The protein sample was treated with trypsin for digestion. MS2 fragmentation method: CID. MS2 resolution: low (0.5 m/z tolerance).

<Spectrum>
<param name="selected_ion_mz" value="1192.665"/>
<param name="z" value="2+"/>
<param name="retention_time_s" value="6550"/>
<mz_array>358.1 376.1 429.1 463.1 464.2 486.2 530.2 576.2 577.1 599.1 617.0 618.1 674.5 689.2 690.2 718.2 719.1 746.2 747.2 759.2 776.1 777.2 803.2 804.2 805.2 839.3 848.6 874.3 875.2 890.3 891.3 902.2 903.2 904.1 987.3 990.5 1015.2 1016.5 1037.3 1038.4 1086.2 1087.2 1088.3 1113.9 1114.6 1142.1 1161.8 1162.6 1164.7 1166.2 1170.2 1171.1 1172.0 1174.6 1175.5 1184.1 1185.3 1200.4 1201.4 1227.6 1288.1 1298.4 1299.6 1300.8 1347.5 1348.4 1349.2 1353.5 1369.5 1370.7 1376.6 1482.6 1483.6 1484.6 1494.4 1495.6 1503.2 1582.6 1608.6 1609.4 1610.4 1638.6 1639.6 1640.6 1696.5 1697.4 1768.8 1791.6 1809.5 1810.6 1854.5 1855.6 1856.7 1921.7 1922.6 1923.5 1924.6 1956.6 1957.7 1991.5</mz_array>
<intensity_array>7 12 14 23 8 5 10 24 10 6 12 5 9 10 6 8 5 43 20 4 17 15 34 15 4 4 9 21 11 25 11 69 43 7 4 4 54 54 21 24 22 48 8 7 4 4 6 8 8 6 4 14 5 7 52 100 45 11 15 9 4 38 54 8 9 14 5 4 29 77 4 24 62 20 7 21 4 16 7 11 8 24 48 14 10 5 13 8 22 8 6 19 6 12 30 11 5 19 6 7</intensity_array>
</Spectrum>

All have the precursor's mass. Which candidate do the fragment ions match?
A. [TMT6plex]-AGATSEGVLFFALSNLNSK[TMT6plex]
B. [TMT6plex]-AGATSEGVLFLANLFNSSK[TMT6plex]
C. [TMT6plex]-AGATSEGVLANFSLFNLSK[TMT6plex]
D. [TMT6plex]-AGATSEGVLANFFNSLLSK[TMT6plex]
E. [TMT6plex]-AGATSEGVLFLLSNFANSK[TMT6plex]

Option D. Matched b and y ions by option: 19 for A, 16 for B, 21 for C, 25 for D and 16 for E.

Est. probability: 99%
Interpreted peaks:
- 902.2: b(8)
- 1015.2: b(9)
- 746.2: b(6)
- 903.2: b(8) isotope
- 1298.4: y(9)
- 803.2: b(7)
- 1369.5: y(10)
- 890.3: y(6)
- 1638.6: y(13)
- 576.2: y(3)
- 1482.6: y(11)
- 463.1: y(2)
- 1086.2: b(10)
- 874.3: a(8)
- 1037.3: y(7)
- 747.2: b(6) isotope
- 776.1: y(5)
- 804.2: b(7) isotope
- 429.1: b(3)
- 376.1: y(1)
- 617.0: b(5)
- 1921.7: b(17)
- 891.3: y(6) isotope
- 1200.4: b(11)
- 530.2: b(4)
- 689.2: y(4)
- 577.1: y(3) isotope
- 1347.5: b(12)
- 464.2: y(2) isotope
- 1791.6: b(16)-NH3
- 718.2: a(6)
- 1494.4: b(13)
- 1608.6: b(14)
- 599.1: b(5)-H2O
- 618.1: b(5) isotope
- 759.2: y(5)-NH3
- 987.3: a(9)